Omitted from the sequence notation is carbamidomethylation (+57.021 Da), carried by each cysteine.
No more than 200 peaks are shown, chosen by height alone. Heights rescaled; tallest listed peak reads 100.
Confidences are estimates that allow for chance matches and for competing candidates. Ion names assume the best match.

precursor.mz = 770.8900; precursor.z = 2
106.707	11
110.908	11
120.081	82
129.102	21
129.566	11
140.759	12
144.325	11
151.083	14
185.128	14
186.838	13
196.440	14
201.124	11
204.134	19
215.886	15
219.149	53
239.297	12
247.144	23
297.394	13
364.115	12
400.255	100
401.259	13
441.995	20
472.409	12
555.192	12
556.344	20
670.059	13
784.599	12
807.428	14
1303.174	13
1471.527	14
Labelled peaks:
y2: 204.134
y4: 400.255
y6: 556.344
b2: 247.144
y1-H2O: 129.102
a2: 219.149
internal-TM[Oxidation]D: 364.115
Imm-F: 120.081
y4 M+1: 401.259
Match: VFFDITM[Oxidation]DGVPVGK, fairly confident
PTMs: oxidation on M7 | Matched intensity: 56% | Bond coverage: 4 of 13 | Neutral mass: 1539.765 Da | Stretches of unproven order: V1-F2, F3-D8, G9-V10, P11-V12, G13-K14

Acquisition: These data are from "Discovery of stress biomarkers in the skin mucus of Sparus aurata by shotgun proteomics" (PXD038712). The sample under study is from Sparus aurata. Sample conditions: material: skin mucus; treatment: hypoxia. The protease used was trypsin. Mass spectrometer used: Q Exactive.